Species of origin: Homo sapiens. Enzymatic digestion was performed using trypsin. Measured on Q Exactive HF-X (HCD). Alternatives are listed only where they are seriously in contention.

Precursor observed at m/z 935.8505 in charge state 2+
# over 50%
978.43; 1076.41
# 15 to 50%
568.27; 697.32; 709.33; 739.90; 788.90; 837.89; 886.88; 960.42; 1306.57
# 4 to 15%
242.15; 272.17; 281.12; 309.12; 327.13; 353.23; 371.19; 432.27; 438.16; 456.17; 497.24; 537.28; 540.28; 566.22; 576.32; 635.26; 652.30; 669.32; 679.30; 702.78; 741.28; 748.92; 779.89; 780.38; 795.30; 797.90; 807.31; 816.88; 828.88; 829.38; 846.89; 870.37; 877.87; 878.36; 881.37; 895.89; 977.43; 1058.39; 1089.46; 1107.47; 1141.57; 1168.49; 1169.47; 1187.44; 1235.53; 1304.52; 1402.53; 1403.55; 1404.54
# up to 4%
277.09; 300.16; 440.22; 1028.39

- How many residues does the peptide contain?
  Residues: 18.

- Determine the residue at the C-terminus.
  Lysine, K.

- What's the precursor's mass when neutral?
  1869.686 Da, from (m/z − 1.00728) × 2.

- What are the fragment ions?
  353.23 is y3+ +TTK[+4.0251], 635.26 is y5+ +S[+79.9663]D, 807.31 is y7+ +GD, 1076.41 is y10+ +PGD, 242.15 is b3+ +AGL, 371.19 is b4+ +E, 795.30 is b8+, 537.28 is y5-H3PO4+, 652.30 is y6-H3PO4+, 709.33 is y7-H3PO4+, 881.37 is y9-H3PO4+, 978.43 is y10-H3PO4+, 1058.39 is y10-H2O+, 1107.47 is y11-H3PO4+, 1187.44 is y11-H2O+, 1235.53 is y13-H3PO4+, 1402.53 is y14-H3PO4+, 440.22 is b5-H3PO4+, 497.24 is b6-H3PO4+, 568.27 is b7-H3PO4+, 697.32 is b8-H3PO4+, 886.88 is precursor-H3PO4++, 300.16 is internal GLE, 327.13 is internal PGDG

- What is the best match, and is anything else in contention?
  AGLES[+79.9663]GAEPGDGDS[+79.9663]DTTK[+4.0251] (probable); AGLES[+79.9663]GAEPGDGDSDTT[+79.9663]K[+4.0251] (outside chance)
The fragments leave the site open.

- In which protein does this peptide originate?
  H/ACA ribonucleoprotein complex subunit DKC1 (DKC1, O60832), residues 481 to 498.

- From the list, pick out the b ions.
  b3, b4 and b8.

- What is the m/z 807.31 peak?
  The signal at m/z 807.31 corresponds to y7+, namely the last 7 residues (GDSDTTK), charge 1+.

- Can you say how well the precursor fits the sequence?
  Against the calculated m/z of 935.8501, the error is +0.4 ppm.